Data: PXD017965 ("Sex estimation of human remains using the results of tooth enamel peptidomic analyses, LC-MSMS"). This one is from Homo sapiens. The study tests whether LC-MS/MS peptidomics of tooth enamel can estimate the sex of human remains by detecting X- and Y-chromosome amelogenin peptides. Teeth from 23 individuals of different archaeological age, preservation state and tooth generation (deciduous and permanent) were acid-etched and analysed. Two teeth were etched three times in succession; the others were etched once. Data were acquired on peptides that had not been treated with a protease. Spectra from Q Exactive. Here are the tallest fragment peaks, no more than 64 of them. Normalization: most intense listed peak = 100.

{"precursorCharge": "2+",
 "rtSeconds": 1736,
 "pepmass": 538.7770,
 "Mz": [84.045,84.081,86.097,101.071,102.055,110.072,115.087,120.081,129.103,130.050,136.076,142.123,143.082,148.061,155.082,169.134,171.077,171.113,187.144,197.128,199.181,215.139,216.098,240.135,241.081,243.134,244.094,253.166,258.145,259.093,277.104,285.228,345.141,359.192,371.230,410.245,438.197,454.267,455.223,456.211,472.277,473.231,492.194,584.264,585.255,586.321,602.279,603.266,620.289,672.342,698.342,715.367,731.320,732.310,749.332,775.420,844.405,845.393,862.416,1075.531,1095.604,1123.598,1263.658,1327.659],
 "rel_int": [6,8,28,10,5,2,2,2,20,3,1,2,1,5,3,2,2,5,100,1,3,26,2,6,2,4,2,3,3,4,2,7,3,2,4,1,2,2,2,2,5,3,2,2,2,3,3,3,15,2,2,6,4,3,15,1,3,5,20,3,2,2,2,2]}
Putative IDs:
1) TLIEKTNEE (confidence 99%)
Mods: none
Elemental formula: C45H77N11O19
Precursor mass error: -0.3 ppm
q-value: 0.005
Protein match: Clusterin (CLU, P10909)
Residues: 58-66
Organism: Homo sapiens
Stretches of unproven order: T1-L2, T6-N7
Ions assigned: 148.061 -> y1; 277.104 -> y2; 492.194 -> y4; 620.289 -> y5; 749.332 -> y6; 862.416 -> y7; 215.139 -> b2; 130.050 -> y1-H2O; 259.093 -> y2-H2O; 602.279 -> y5-H2O; 603.266 -> y5-NH3; 731.320 -> y6-H2O; 732.310 -> y6-NH3; 844.405 -> y7-H2O; 845.393 -> y7-NH3; 197.128 -> b2-H2O; 187.144 -> a2; 216.098 -> internal TN; 240.135 -> internal EK-H2O; 243.134 -> internal IE; 244.094 -> internal NE; 258.145 -> internal EK; 345.141 -> internal TNE; 359.192 -> internal EKT; 371.230 -> internal IEK; 472.277 -> internal IEKT; 84.045 -> imm(E-H2O); 84.081 -> imm(K-NH3); 86.097 -> imm(L/I); 102.055 -> imm(E)